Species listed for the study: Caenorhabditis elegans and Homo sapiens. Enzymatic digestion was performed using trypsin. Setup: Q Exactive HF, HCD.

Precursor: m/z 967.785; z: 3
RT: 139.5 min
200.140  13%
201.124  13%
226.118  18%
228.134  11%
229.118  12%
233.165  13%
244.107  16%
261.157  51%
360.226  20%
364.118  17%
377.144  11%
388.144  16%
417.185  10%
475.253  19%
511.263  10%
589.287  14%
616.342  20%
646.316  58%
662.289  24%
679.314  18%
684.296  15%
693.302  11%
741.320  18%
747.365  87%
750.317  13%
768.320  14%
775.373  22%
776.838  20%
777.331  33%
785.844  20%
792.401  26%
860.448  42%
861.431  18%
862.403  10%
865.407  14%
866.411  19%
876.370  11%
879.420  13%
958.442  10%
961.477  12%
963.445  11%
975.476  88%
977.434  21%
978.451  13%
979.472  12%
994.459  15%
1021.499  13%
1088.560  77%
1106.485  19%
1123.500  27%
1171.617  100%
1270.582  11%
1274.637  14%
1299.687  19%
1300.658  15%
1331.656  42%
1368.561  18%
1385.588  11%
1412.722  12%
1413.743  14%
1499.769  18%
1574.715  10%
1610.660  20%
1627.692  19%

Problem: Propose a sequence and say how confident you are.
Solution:
  QVQHGEISDEFDNAGWLDITGNDVNK: high, 99%

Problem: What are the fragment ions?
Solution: y9 (975.476) | y7 (747.365) | y10 (1088.560) | y6 (646.316) | y2 (261.157) | y8 (860.448) | y12 (1331.656) | b14-NH3++ (777.331) | b10 (1123.500) | b7 (792.401) | b6-NH3 (662.289) | b7-NH3 (775.373) | b9-NH3 (977.434) | b15-NH3 (1610.660) | b14++ (785.844) | b14-H2O++ (776.838) | y3 (360.226) | b15 (1627.692) | b10-NH3 (1106.485) | y4 (475.253) | b8-H2O (861.431) | b6 (679.314) | b12-NH3 (1368.561) | b13-H2O++ (741.320) | internal-TGND (388.144) | internal-GW (244.107) | b9 (994.459) | b12-H2O++ (684.296) | y5 (589.287) | y11 (1274.637) | b13++ (750.317) | a2 (200.140) | internal-IS (201.124) | internal-LD (229.118) | b2 (228.134) | b11 (1270.582) | internal-FDN (377.144) | b12++ (693.302) | b12 (1385.588) | y9-NH3 (958.442) | b8-NH3 (862.403)

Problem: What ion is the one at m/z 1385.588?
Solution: m/z 1385.588: b12, the first 12 residues (QVQHGEISDEFD), charge 1+.